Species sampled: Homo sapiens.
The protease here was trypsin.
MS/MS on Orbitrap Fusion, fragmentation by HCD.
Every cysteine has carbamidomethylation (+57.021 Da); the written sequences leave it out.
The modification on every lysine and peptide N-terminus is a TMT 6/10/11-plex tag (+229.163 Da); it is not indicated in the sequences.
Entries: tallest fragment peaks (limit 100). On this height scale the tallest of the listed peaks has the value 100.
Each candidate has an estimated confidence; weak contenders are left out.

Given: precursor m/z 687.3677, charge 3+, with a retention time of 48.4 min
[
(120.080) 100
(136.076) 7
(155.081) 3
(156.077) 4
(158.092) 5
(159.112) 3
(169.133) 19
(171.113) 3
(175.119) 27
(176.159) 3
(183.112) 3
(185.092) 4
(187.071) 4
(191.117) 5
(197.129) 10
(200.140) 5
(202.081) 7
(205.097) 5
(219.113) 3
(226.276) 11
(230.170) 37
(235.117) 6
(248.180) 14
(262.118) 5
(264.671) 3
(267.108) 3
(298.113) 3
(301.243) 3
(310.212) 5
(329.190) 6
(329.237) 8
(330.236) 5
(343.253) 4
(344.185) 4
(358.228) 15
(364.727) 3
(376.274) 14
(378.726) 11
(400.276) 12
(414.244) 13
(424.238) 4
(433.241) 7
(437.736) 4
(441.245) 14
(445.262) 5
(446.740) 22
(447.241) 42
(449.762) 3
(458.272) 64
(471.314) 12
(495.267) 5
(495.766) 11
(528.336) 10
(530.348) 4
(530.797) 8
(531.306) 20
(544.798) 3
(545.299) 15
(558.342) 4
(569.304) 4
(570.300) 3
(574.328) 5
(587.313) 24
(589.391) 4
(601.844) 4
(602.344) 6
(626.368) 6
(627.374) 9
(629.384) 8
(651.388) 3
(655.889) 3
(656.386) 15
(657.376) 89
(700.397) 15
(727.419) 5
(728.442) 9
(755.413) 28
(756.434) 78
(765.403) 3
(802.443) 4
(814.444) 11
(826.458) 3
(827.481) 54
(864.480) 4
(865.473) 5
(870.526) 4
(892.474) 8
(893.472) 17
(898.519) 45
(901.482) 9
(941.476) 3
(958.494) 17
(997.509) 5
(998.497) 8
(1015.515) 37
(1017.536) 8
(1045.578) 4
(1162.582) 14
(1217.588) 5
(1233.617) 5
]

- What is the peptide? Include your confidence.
  QLGEVAAFGGSNIEPSVR - 99%

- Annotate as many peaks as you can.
  F immonium: 120.080
b4: 657.376
y4: 458.272
b6: 827.481
b7: 898.519
intact tag: 230.170
y10: 1015.515
y1: 175.119
y5: 587.313
y9: 958.494
b1: 358.228
y6: 700.397
y4-NH3: 441.245
y11: 1162.582
b2: 471.314
y7: 814.444
b3: 528.336
a4: 629.384
y10-NH3: 998.497
int SN: 202.081
y1-NH3: 158.092
a1: 330.236
int FG: 205.097
int AF-CO: 191.117
y12: 1233.617
y10-H2O: 997.509
int FGG: 262.118
int GE: 187.071
int PS: 185.092
y5-H2O: 569.304
a7: 870.526
b8: 1045.578
int LG: 171.113
int AF: 219.113
y9-NH3: 941.476

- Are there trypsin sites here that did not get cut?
  No, none.

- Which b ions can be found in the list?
  b1, b2, b3, b4, b6, b7 and b8.